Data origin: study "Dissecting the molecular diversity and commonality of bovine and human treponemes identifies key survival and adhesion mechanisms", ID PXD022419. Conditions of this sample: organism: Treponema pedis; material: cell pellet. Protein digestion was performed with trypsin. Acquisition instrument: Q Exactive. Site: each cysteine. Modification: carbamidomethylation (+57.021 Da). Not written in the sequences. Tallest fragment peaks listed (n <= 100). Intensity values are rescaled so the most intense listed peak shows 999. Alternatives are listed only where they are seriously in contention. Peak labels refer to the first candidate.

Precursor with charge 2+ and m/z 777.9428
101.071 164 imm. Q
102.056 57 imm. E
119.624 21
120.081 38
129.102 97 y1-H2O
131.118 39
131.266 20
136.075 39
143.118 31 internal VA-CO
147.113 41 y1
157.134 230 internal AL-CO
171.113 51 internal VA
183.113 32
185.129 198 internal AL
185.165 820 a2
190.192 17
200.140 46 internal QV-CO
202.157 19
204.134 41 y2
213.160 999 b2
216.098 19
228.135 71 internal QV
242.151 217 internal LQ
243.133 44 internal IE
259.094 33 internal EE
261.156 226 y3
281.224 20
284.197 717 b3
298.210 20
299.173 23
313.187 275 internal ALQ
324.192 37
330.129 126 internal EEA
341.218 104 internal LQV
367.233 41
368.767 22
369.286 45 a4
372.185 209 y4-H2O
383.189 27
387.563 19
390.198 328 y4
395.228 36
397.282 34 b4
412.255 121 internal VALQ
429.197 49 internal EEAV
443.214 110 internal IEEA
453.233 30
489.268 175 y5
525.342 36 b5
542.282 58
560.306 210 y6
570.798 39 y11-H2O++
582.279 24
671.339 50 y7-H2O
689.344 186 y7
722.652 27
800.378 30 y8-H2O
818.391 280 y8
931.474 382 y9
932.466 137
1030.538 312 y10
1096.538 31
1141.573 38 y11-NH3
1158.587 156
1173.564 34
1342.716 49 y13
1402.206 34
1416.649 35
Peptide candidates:
1. LVALQVIEEAVEGGK [confident]
Molecular formula: C69H119N17O23
Monoisotopic mass: 1553.8665 Da
Mass error: +2.9 ppm
Share of listed intensity explained: 87%
Bonds covered: 13 of 14
From protein: HEAT repeat domain-containing protein (TPE_2203, S5ZPW6)
Residues whose order the peaks leave open: L1-V2